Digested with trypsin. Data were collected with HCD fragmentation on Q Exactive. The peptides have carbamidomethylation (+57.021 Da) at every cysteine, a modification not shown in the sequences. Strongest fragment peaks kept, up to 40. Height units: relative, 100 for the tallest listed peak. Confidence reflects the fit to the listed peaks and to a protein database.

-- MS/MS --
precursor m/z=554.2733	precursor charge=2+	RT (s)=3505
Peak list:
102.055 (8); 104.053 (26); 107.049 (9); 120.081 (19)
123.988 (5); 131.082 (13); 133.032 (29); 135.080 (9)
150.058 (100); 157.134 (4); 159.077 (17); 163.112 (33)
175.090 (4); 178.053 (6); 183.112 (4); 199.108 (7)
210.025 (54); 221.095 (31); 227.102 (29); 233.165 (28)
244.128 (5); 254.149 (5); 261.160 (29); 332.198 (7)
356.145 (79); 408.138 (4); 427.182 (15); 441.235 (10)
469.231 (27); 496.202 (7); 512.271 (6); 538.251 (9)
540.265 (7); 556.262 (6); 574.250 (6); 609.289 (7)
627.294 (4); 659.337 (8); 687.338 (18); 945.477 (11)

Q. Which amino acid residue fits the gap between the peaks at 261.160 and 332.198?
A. Gap 71.038: alanine (A), residue mass 71.037.

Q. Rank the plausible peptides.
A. IFAPEEISAM
Probability correct: 99%

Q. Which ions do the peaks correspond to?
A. 150.058 -> y1 +M, 221.095 -> y2 +A, 261.160 -> b2 +IF, 332.198 -> b3 +A, 687.338 -> b6 +PEE, 233.165 -> a2, 356.145 -> PEE internal, 427.182 -> APEE internal, 469.231 -> PEEI internal, 556.262 -> PEEIS internal, 102.055 -> Imm-E, 104.053 -> Imm-M, 120.081 -> Imm-F